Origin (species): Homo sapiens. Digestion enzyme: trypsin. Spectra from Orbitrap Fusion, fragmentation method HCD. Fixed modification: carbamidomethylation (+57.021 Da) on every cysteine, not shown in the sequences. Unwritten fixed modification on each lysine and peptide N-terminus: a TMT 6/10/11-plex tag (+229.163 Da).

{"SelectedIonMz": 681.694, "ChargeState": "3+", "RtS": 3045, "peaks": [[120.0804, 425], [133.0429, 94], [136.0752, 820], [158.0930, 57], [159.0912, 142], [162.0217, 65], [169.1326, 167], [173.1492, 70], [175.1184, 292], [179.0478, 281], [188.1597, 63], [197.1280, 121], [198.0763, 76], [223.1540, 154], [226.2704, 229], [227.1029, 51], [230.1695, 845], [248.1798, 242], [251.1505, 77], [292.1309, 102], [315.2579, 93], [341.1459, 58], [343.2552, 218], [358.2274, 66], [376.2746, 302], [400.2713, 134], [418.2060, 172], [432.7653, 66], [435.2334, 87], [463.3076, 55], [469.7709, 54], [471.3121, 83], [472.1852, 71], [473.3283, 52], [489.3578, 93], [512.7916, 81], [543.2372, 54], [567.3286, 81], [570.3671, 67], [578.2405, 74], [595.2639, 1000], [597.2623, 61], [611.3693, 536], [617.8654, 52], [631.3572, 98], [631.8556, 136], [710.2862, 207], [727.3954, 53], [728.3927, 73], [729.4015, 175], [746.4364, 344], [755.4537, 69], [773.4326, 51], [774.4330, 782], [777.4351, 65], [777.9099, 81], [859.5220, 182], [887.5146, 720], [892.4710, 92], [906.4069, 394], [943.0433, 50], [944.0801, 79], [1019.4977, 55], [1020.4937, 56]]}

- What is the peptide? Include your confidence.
  1. LGPNYLHIPVN(+0.98)CPYR [99%]

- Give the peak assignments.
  [(175.1184, "y1"), (435.2334, "y3"), (595.2639, "y4"), (710.2862, "y5"), (906.4069, "y7"), (1019.4977, "y8"), (343.2552, "b1"), (400.2713, "b2"), (611.3693, "b4"), (774.4330, "b5"), (887.5146, "b6"), (512.7916, "b7 2+"), (617.8654, "b9 2+"), (158.0930, "y1-NH3"), (418.2060, "y3-NH3"), (578.2405, "y4-NH3"), (315.2579, "a1"), (746.4364, "a5"), (859.5220, "a6"), (169.1326, "internal PV-CO"), (197.1280, "internal PV"), (223.1540, "internal LH-CO"), (251.1505, "internal LH"), (472.1852, "internal PVN(+0.98)C"), (133.0429, "imm(C(cam))"), (136.0752, "imm(Y)"), (230.1695, "intact tag"), (1020.4937, "y8 isotope")]